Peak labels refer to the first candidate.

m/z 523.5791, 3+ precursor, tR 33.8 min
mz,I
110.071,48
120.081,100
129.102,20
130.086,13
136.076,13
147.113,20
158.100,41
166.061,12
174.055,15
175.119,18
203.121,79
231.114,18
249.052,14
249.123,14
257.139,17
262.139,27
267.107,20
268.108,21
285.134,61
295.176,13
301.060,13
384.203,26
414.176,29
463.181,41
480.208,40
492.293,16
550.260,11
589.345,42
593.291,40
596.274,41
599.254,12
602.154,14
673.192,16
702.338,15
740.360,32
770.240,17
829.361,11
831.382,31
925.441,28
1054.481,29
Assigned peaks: 147.113 is y1 | 262.139 is y2 | 480.208 is y3 | 593.291 is y4 | 740.360 is y5 | 925.441 is y7 | 1054.481 is y8 | 596.274 is y9^2+ | 231.114 is b2 | 829.361 is b7 | 129.102 is y1-H2O | 130.086 is y1-NH3 | 463.181 is y3-NH3 | 203.121 is a2 | 257.139 is internal FH-CO | 267.107 is internal HE | 285.134 is internal FH | 384.203 is internal VFH | 414.176 is internal FHE | 110.071 is Imm-H | 120.081 is Imm-F
Proposed peptide: MVFHEGQFLW[Dioxidation]DK
Assignment confidence: 90%
Modifications: dioxidation on W10
Formula: C73H101N17O20S
Precursor error: +1.6 ppm
Backbone bonds with an ion: 9 of 11
Precursor neutral mass: 1567.715 Da
Order taken from the database: M1-V2, G6-Q7

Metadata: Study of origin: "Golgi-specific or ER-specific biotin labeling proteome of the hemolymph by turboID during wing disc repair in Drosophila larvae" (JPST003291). Sample organism: Drosophila melanogaster. The digestion used trypsin. Instrument: Q Exactive (fragmentation by HCD).